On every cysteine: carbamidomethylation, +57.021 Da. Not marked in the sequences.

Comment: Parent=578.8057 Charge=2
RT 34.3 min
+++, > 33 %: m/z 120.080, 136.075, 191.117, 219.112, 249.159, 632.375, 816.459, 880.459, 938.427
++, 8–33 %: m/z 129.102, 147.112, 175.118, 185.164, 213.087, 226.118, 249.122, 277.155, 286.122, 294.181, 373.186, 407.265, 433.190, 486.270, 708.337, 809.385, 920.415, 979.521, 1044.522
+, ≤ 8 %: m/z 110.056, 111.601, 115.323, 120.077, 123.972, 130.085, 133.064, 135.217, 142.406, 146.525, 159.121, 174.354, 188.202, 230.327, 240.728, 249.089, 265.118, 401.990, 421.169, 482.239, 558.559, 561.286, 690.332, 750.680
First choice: IYTM[Oxidation]PQFLK (0.95)
PTMs: oxidation on M4
Elemental formula: C55H85N11O14S
Matched intensity: 49%
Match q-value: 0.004
Protein: SSS sodium solute transporter superfamily (Fjoh_1112, A5FKW8)
Residues: 108-116
Species: Flavobacterium johnsoniae
Precursor neutral mass: 1155.597 Da
Identified fragments: 632.375 is y5, 120.080 is immonium F, 136.075 is immonium Y, 249.159 is a2, 880.459 is y7, 816.459 is y7-CH4SO, 147.112 is y1, 277.155 is b2, 129.102 is y1-H2O, 979.521 is y8-CH4SO, 373.186 is int PQF, 407.265 is y3, 486.270 is int PQFL, 130.085 is y1-NH3

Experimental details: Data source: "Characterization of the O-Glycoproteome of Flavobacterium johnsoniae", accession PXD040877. Sample source (organism): Flavobacterium johnsoniae UW101. Proteolysis was carried out with trypsin. Instrument for these spectra: Orbitrap Fusion Lumos.